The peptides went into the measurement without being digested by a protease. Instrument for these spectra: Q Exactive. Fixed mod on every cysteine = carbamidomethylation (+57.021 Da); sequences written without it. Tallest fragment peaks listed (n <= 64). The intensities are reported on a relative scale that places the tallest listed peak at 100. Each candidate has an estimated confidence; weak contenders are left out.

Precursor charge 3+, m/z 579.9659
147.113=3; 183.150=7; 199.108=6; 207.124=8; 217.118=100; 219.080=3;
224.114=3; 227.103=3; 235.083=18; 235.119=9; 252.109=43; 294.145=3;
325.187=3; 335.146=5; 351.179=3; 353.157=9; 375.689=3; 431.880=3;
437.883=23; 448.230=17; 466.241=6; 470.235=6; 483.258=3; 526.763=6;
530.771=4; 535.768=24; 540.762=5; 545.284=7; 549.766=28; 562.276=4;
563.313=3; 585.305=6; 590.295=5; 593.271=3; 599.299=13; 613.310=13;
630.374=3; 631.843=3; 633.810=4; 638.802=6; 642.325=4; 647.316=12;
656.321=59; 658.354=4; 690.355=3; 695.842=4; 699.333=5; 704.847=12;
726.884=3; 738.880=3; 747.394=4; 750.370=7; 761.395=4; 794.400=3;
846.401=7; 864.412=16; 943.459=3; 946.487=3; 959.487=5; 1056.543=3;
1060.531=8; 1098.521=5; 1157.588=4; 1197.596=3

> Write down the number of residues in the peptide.
Residues: 15.

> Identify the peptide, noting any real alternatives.
NHTLFHNPHVNPLPT
ID confidence: very high
Alternatives: nothing close

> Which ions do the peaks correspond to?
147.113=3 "?"; 183.150=7 "?"; 199.108=6 "y2-H2O"; 207.124=8 "internal PH-CO"; 217.118=100 "y2"; 219.080=3 "?";
224.114=3 "a2"; 227.103=3 "?"; 235.083=18 "b2-NH3"; 235.119=9 "internal PH"; 252.109=43 "b2"; 294.145=3 "?";
325.187=3 "internal NPL"; 335.146=5 "b3-H2O"; 351.179=3 "internal HVN"; 353.157=9 "b3"; 375.689=3 "b6^2"; 431.880=3 "?";
437.883=23 "?"; 448.230=17 "b4-H2O"; 466.241=6 "b4"; 470.235=6 "?"; 483.258=3 "?"; 526.763=6 "?";
530.771=4 "?"; 535.768=24 "?"; 540.762=5 "b9-H2O^2"; 545.284=7 "internal PHVNP"; 549.766=28 "b9^2"; 562.276=4 "?";
563.313=3 "?"; 585.305=6 "?"; 590.295=5 "b10-H2O^2"; 593.271=3 "?"; 599.299=13 "b10^2"; 613.310=13 "b5";
630.374=3 "?"; 631.843=3 "?"; 633.810=4 "?"; 638.802=6 "?"; 642.325=4 "?"; 647.316=12 "b11-H2O^2";
656.321=59 "b11^2"; 658.354=4 "?"; 690.355=3 "?"; 695.842=4 "b12-H2O^2"; 699.333=5 "?"; 704.847=12 "b12^2";
726.884=3 "?"; 738.880=3 "?"; 747.394=4 "?"; 750.370=7 "b6"; 761.395=4 "b13^2"; 794.400=3 "?";
846.401=7 "b7-H2O"; 864.412=16 "b7"; 943.459=3 "b8-H2O"; 946.487=3 "?"; 959.487=5 "?"; 1056.543=3 "?";
1060.531=8 "?"; 1098.521=5 "b9"; 1157.588=4 "?"; 1197.596=3 "b10"

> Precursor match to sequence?
By calculation the m/z is 579.9655, which means an error of +0.7 ppm.